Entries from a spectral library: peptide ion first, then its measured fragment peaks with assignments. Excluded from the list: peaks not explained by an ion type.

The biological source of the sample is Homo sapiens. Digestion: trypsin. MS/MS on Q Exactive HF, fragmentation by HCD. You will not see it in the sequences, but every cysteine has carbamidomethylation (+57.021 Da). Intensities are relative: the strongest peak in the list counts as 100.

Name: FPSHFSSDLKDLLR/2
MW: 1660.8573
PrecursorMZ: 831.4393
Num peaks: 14
120.081 100 immonium F
175.118 74 y1
217.133 28 a2
245.129 35 b2
401.287 47 y3
469.221 39 b4
665.859 48 y11^2
709.372 24 y12^2
757.495 28 y6
757.906 35 y13^2
822.426 26 prec-H2O^2
822.928 33 prec-NH3^2
1046.585 91 y9
1193.656 88 y10
Chance of being right: 0.99

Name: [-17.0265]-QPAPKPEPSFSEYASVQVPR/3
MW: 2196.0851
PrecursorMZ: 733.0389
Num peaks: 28
175.119 28 y1
181.097 21 a2
189.087 24 SE-CO internal
199.071 14 SE-H2O internal
217.081 34 SE internal
226.156 12 PK internal
227.102 10 PE internal
255.145 13 y2-NH3
272.171 38 y2
371.238 23 y3
452.249 9 PKPE internal
499.299 47 y4
566.278 10 b11-H2O^2
598.368 31 y5
630.802 13 b12-H2O^2
685.399 100 y6
731.371 42 b7
756.436 82 y7
897.446 31 b9-H2O
915.455 27 b9
919.503 50 y8
950.481 19 y17-H2O^2
1048.535 10 y9
1062.527 21 b10
1131.547 14 b11-H2O
1135.566 14 y10
1260.590 10 b12-H2O
1278.602 52 b12
Chance of being right: 0.99